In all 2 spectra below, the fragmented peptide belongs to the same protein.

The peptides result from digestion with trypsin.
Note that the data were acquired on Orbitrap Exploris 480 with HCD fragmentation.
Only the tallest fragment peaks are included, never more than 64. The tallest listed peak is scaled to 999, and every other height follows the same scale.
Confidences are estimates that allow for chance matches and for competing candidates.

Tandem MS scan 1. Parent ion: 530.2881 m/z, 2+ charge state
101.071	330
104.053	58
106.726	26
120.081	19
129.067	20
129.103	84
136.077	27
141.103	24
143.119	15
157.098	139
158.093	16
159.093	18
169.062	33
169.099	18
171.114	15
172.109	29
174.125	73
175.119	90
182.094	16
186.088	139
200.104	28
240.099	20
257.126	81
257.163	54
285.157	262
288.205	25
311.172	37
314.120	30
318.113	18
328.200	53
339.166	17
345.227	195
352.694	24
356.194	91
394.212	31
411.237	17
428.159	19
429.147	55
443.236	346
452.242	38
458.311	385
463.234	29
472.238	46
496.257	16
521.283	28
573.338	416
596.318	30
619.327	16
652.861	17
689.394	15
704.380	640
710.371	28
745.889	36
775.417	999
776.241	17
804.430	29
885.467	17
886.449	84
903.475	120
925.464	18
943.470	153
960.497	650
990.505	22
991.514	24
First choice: VGQAMDLGLR
Confidence: 0.99
Explained peaks:
imm(Q): 101.071
imm(M): 104.053
a2: 129.103
int(LG-CO): 143.119
b2: 157.098
y1-NH3: 158.093
int(LG): 171.114
int(QA-CO): 172.109
y1: 175.119
int(GQ): 186.088
int(QA): 200.104
int(GQA): 257.126
a3: 257.163
b3: 285.157
y2: 288.205
int(AMD): 318.113
y3-NH3: 328.200
b4-NH3: 339.166
y3: 345.227
y6^2: 352.694
b4: 356.194
y8-H2O^2: 443.236
y8^2: 452.242
y4: 458.311
y9-NH3^2: 472.238
precursor-H2O^2: 521.283
y5: 573.338
y6: 704.380
y7: 775.417
y8-NH3: 886.449
y8: 903.475
y9-NH3: 943.470
y9: 960.497

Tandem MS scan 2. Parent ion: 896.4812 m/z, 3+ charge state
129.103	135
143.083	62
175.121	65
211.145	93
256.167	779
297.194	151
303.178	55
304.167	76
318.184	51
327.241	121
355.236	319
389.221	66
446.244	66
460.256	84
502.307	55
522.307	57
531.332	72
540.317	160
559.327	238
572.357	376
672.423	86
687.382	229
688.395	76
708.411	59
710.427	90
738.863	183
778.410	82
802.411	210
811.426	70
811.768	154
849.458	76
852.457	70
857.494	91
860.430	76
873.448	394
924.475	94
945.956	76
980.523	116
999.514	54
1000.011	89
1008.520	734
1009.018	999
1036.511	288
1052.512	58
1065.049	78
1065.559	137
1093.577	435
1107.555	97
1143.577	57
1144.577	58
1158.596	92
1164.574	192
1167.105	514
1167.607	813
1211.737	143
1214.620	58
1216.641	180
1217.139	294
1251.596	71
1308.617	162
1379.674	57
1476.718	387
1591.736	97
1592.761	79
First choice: AAIVFGLPAKKDPAGSGAYADDGIVQR
Confidence: 0.99
Explained peaks:
b2: 143.083
y1: 175.121
int(LP): 211.145
b3: 256.167
int(PAK): 297.194
y2: 303.178
int(VFG): 304.167
int(FGL): 318.184
a4: 327.241
b4: 355.236
b5: 502.307
a6: 531.332
int(PAKKD): 540.317
b6: 559.327
y5: 572.357
b7: 672.423
y6: 687.382
y15^2: 738.863
y7: 802.411
y24^3: 811.426
y17^2: 860.430
y8: 873.448
y18^2: 924.475
y20-H2O^2: 999.514
y20-NH3^2: 1000.011
y20^2: 1008.520
y20^2+i: 1009.018
y9: 1036.511
y21^2: 1065.049
y21^2+i: 1065.559
y22^2: 1093.577
y10: 1107.555
y23-NH3^2: 1158.596
y11: 1164.574
y23^2: 1167.105
y23^2+i: 1167.607
b12: 1211.737
y24^2: 1216.641
y24^2+i: 1217.139
y12: 1251.596
y13: 1308.617
y14: 1379.674
y15: 1476.718
y16: 1591.736

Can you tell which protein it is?
Delta-aminolevulinic acid dehydratase (C3Y92_18180, A0A4P6HUA9, Solidesulfovibrio carbinolicus).

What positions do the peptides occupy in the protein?
VGQAMDLGLR (68-77), AAIVFGLPAKKDPAGSGAYADDGIVQR (78-104).

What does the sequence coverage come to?
11%, that is 37 of 327 residues.